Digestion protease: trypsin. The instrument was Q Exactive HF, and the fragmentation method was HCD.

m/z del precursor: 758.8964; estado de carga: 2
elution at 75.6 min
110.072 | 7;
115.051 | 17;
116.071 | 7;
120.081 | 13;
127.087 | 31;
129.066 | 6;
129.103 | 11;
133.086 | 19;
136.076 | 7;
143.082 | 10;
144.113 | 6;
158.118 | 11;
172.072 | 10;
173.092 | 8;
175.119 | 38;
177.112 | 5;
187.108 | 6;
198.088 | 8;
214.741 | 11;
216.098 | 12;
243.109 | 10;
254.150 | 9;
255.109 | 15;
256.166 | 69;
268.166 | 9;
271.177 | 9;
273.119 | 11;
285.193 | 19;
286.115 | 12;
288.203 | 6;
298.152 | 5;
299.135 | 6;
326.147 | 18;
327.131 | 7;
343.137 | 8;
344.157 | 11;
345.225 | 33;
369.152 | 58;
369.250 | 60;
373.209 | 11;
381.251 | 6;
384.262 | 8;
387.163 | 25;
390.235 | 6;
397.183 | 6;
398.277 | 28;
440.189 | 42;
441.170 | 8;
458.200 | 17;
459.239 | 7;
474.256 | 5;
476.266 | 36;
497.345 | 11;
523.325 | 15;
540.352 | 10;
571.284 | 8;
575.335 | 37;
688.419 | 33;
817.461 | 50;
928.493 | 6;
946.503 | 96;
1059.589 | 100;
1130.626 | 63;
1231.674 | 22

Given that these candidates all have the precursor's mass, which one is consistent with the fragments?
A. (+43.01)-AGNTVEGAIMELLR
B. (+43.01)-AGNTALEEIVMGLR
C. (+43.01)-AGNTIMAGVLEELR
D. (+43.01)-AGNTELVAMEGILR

B. Matches among the b and y ions: 8 for A, 17 for B, 8 for C and 8 for D.

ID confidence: 90%
Marked peaks:
115.051 → b1
172.072 → b2
173.092 → internal TA
175.119 → y1
198.088 → internal NT-H2O
216.098 → internal NT
255.109 → internal GNT-H2O
271.177 → y2-NH3
273.119 → internal GNT
286.115 → b3
288.203 → y2
344.157 → internal GNTA
345.225 → y3
369.152 → b4-H2O
387.163 → b4
440.189 → b5-H2O
441.170 → b5-NH3
458.200 → b5
459.239 → y4-NH3
476.266 → y4
571.284 → b6
575.335 → y5
688.419 → y6
817.461 → y7
928.493 → y8-H2O
946.503 → y8
1059.589 → y9
1130.626 → y10
1231.674 → y11